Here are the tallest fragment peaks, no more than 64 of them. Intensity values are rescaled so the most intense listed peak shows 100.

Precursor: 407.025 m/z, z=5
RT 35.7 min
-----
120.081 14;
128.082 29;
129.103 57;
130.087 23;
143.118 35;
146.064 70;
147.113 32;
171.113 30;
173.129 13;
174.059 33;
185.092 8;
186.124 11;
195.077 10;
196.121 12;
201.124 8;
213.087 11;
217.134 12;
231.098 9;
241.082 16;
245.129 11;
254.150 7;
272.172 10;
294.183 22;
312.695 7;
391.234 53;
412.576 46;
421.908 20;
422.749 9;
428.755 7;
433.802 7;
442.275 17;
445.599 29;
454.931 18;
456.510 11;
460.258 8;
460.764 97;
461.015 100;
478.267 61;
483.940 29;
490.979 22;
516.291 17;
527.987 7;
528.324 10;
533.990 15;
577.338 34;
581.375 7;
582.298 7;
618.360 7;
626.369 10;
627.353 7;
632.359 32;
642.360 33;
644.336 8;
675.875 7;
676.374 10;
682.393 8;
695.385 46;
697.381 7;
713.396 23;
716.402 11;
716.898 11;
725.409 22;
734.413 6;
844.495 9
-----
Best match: (ac)-MEEEGKKGKKPGIVSPFK (99%)
Mods: acetylation on the N-terminus; Elemental formula: C91H151N23O27S; Intensity explained: 34%; From protein: Cerebral cavernous malformations 2 protein (CCM2, Q9BSQ5); Location: 1-18; Stretches of unproven order: G5-K10, P11-I13
Peak labels: 147.11 is y1 +K | 294.18 is y2 +F | 391.23 is y3 +P | 196.12 is y3++ | 478.27 is y4 +S | 577.34 is y5 +V | 844.50 is y8 +PGI | 422.75 is y8++ | 490.98 is y14+++ | 533.99 is y15+++ +E | 174.06 is b1 +(ac)-M | 129.10 is y1-H2O | 130.09 is y1-NH3 | 460.26 is y4-H2O | 146.06 is a1 | 120.08 is F immonium

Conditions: The sample under study is from Homo sapiens. The digestion used trypsin. Fragmentation was carried out by HCD.